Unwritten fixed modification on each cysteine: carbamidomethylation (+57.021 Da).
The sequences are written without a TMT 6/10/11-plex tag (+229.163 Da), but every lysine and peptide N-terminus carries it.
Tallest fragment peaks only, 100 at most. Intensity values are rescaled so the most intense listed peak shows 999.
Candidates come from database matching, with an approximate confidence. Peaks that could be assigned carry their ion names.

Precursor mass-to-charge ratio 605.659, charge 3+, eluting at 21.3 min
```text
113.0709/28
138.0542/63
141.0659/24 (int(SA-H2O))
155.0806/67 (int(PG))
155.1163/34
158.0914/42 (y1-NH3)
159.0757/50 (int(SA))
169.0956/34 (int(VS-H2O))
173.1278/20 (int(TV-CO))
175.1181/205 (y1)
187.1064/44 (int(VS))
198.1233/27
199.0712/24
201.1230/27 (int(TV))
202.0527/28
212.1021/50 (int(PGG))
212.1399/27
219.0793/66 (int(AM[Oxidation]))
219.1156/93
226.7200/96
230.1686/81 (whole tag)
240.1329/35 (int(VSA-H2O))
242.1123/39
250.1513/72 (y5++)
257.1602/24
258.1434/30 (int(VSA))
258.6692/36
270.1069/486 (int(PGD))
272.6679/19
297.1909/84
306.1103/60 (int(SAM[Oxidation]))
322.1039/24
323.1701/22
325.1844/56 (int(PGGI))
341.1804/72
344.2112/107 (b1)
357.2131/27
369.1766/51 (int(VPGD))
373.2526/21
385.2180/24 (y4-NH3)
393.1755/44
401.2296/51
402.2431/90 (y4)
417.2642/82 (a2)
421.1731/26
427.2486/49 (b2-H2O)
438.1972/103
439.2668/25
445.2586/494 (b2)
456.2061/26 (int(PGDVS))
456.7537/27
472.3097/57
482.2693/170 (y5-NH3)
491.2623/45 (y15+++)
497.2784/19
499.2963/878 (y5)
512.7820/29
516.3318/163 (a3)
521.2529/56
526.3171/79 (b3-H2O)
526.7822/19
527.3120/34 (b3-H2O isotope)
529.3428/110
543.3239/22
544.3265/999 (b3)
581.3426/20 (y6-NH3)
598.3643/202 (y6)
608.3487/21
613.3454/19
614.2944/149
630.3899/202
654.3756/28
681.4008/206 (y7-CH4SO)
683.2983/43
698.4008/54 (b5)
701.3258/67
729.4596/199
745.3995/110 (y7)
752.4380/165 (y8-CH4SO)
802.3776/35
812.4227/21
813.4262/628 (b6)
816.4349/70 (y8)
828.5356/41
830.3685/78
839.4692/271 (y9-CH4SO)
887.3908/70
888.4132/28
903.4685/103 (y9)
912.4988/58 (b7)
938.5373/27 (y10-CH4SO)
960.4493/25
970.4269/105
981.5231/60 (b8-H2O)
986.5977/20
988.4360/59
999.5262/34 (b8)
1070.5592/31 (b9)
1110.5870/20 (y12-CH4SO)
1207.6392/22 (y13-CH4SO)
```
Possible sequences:
  NTVPGDVSAM[Oxidation]VPGGIR (90%)
Modified residues: oxidation on M10 | Elemental formula: C74[13C]4H132N21[15N]O25S | Bonds covered: 12 of 15 | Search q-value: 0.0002 | Order taken from the database: P4-G5, G13-I15

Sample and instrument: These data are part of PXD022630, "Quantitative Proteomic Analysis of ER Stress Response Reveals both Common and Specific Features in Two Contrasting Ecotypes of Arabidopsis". Sample species: Arabidopsis thaliana. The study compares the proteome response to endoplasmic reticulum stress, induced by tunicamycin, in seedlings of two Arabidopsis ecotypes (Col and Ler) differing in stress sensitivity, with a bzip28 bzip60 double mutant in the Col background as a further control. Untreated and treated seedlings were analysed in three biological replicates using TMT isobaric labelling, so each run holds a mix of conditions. The sample: material: whole seedlings. The peptides result from digestion with trypsin. Mass spectrometer Q Exactive, fragmentation HCD.